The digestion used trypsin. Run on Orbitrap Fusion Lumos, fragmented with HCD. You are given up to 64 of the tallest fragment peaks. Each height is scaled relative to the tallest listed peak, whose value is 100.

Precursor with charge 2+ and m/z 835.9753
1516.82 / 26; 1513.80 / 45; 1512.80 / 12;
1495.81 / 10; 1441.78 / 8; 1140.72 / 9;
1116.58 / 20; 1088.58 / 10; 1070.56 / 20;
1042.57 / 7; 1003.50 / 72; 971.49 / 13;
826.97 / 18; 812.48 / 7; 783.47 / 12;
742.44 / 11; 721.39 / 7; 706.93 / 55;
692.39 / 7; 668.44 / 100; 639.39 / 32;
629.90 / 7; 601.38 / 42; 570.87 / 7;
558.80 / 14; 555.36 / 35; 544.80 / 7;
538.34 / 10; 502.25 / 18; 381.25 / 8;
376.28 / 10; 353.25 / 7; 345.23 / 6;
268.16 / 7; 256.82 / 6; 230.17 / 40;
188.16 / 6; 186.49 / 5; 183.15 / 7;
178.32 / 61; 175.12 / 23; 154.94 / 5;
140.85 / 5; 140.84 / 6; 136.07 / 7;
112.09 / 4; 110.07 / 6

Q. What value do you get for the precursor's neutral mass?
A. In daltons, 1669.936, from (m/z − 1.00728) × 2.

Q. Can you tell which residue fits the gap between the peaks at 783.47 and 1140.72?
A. Here the gap is 357.25, a match for lysine (K) with a TMT 6/10/11-plex tag with its residue mass of 357.26.

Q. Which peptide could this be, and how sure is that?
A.
1) YTEHK(tmt)DIPLGIR (confidence 0.99)

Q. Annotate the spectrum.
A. 110.07: immonium H; 112.09: immonium R-NH3; 136.07: immonium Y; 175.12: y1; 230.17: intact tag; 268.16: internal PLG; 345.23: y3; 381.25: internal IPLG; 502.25: b6²⁺; 538.34: y5-NH3; 555.36: y5; 558.80: b7²⁺; 570.87: y8²⁺; 639.39: y9²⁺; 668.44: y6; 783.47: y7; 826.97: precursor-H2O²⁺; 1003.50: b6; 1116.58: b7; 1140.72: y8

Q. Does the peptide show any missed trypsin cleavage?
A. The chain stayed uncut after K5, which makes 1.

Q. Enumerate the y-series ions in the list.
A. y1, y3, y5, y6, y7, y8 and y9.